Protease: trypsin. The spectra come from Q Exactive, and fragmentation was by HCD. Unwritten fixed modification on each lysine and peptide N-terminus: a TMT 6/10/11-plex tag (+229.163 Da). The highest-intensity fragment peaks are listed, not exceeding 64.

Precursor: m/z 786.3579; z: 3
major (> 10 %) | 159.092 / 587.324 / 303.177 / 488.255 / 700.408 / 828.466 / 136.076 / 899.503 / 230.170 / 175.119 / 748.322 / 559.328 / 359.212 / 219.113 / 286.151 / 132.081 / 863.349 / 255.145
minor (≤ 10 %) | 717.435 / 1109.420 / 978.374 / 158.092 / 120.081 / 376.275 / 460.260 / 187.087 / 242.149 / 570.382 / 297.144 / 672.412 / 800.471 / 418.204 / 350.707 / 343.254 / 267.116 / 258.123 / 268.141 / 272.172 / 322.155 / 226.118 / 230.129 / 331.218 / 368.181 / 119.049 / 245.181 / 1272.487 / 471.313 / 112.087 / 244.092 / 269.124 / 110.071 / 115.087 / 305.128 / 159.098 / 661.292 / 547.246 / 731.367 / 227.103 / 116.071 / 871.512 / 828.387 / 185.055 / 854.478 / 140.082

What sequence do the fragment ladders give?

Since the precursor at m/z 786.3579 has charge 3+, its neutral mass is 2356.052 Da.

y ladder, read from the C-terminal end, beginning with water plus a proton (19.018):
y1 175.119: +156.101 = R
y2 303.177: +128.058 = Q
y3 418.204: +115.027 = D
y4 547.246: +129.042 = E
y5 661.292: +114.046 = N
y6 748.322: +87.030 = S
y7 863.349: +115.027 = D
y8 978.374: +115.025 = D
y9 1109.420: +131.046 = M
y10 1272.487: +163.067 = Y
MH+ - last y ion: 1084.57 = an unread stretch

b series from the N-terminal end, starting value H+ (1.007):
b1 359.212: +358.205 = E with the terminal +229.16
b2 488.255: +129.043 = E
b3 587.324: +99.069 = V
b4 700.408: +113.084 = L/I
b5 828.466: +128.058 = Q
b6 899.503: +71.037 = A

Given the precursor mass, the b ion at 899.503 and the y ion at 1272.487 break bonds that are 186.08 apart: W

The sequence assigned to this spectrum is EEVLQAWYMDDSNEDQR, and its computed mass is 2356.048 Da. The ladders do not distinguish L from I.

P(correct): 0.99
Fragment assignments: imm W = 159.092, b3 = 587.324, y2 = 303.177, b2 = 488.255, b4 = 700.408, b5 = 828.466, imm Y = 136.076, b6 = 899.503, whole tag = 230.170, y1 = 175.119, y6 = 748.322, a3 = 559.328, b1 = 359.212, y2-NH3 = 286.151, y7 = 863.349, y9 = 1109.420, y8 = 978.374, y1-NH3 = 158.092, a2 = 460.260, LQ internal = 242.149, a4 = 672.412, a5 = 800.471, y3 = 418.204, AW internal = 258.123, AW-CO internal = 230.129, a1 = 331.218, y10 = 1272.487, imm R-NH3 = 112.087, NE internal = 244.092, y5 = 661.292, y4 = 547.246, a6 = 871.512